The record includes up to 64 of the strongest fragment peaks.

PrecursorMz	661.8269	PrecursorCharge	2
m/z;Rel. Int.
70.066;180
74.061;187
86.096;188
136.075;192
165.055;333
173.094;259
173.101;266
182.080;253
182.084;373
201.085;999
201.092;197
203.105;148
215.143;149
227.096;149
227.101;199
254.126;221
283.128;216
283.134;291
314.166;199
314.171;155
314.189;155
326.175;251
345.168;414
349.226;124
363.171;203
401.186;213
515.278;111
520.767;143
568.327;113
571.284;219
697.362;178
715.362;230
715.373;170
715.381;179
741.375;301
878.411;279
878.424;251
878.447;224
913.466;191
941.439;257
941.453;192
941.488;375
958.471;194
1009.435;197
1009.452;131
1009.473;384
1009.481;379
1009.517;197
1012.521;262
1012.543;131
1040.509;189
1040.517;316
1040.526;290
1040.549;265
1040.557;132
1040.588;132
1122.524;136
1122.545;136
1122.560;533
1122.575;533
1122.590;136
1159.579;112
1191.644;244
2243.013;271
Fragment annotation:
mz,ion
201.085,b2
1122.560,y9
1009.481,y8
1040.517,b9
1012.521,a9
173.094,a2
182.080,y1
715.362,b6
878.447,y7
571.284,b10++
283.128,y2
941.453,b8
136.075,immonium Y
86.096,immonium L/I
74.061,immonium T
70.066,immonium P
314.171,b3
520.767,b9++
515.278,internal-LMNR
Best candidate: AELMNRPEVTY - 0.99
Modified residues: none | Molecular formula: C57H91N15O19S | Error: +4.2 ppm | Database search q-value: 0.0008 | Source protein: CD82 antigen (CD82, P27701) | Position in protein: 162-172 | Organism: Homo sapiens | Neutral mass: 1321.639 Da | Order taken from the database: A1-E2, N5-R6, P7-E8

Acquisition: Species of origin: Homo sapiens. Recorded for this sample: strain: LCL 721.220; material: B-lymphoblast cell line; genotype: HLA-B*44:05 with tapasin; extract: MHC class I immunoaffinity purified peptides, acid eluted; fraction: 4. The analysis was done without digesting the sample with a protease. Mass spectrometer used: TripleTOF 5600.